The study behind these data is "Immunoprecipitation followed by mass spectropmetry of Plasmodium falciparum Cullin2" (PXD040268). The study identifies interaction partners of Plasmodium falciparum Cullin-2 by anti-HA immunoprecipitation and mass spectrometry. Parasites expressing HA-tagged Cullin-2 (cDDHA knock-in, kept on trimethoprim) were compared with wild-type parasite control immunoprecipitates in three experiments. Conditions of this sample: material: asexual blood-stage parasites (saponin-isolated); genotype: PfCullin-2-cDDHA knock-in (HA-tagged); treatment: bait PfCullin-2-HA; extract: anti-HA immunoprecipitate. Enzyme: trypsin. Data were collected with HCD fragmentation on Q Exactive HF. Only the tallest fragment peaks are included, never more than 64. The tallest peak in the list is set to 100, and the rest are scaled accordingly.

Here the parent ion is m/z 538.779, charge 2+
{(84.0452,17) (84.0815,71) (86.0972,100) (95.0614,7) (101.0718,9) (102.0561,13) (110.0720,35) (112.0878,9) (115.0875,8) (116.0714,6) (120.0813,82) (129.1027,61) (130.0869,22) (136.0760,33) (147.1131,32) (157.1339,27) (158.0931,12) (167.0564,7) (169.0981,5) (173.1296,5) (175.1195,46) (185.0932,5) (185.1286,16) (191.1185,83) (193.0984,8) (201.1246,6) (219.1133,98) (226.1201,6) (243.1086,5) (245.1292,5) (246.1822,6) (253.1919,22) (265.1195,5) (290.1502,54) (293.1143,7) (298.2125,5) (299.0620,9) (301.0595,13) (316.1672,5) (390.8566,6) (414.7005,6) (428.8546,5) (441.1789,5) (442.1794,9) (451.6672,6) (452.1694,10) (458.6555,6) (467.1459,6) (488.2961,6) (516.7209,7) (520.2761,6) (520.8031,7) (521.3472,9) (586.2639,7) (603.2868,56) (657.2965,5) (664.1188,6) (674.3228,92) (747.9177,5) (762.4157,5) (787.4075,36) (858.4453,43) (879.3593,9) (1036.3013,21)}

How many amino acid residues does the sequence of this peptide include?
Peptide length = 10 residues.

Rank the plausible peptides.
AFALAGNQER [0.99]

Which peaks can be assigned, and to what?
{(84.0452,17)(Imm-E-H2O) (84.0815,71)(?) (86.0972,100)(Imm-L/I) (95.0614,7)(?) (101.0718,9)(Imm-Q) (102.0561,13)(Imm-E) (110.0720,35)(?) (112.0878,9)(Imm-R-NH3) (115.0875,8)(?) (116.0714,6)(?) (120.0813,82)(Imm-F) (129.1027,61)(?) (130.0869,22)(?) (136.0760,33)(?) (147.1131,32)(?) (157.1339,27)(int(AL-CO)) (158.0931,12)(y(1)-NH3) (167.0564,7)(?) (169.0981,5)(?) (173.1296,5)(?) (175.1195,46)(y(1)) (185.0932,5)(?) (185.1286,16)(int(AL)) (191.1185,83)(a(2)) (193.0984,8)(?) (201.1246,6)(?) (219.1133,98)(b(2)) (226.1201,6)(?) (243.1086,5)(int(NQ)) (245.1292,5)(?) (246.1822,6)(?) (253.1919,22)(?) (265.1195,5)(?) (290.1502,54)(b(3)) (293.1143,7)(?) (298.2125,5)(?) (299.0620,9)(?) (301.0595,13)(?) (316.1672,5)(?) (390.8566,6)(?) (414.7005,6)(?) (428.8546,5)(?) (441.1789,5)(?) (442.1794,9)(?) (451.6672,6)(?) (452.1694,10)(?) (458.6555,6)(?) (467.1459,6)(?) (488.2961,6)(?) (516.7209,7)(?) (520.2761,6)(?) (520.8031,7)(?) (521.3472,9)(?) (586.2639,7)(y(5)-NH3) (603.2868,56)(y(5)) (657.2965,5)(y(6)-NH3) (664.1188,6)(?) (674.3228,92)(y(6)) (747.9177,5)(?) (762.4157,5)(?) (787.4075,36)(y(7)) (858.4453,43)(y(8)) (879.3593,9)(?) (1036.3013,21)(?)}

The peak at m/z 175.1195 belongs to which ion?
m/z 175.1195 = y(1); the last residue (R), charge 1+.

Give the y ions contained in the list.
y1, y5, y6, y7 and y8.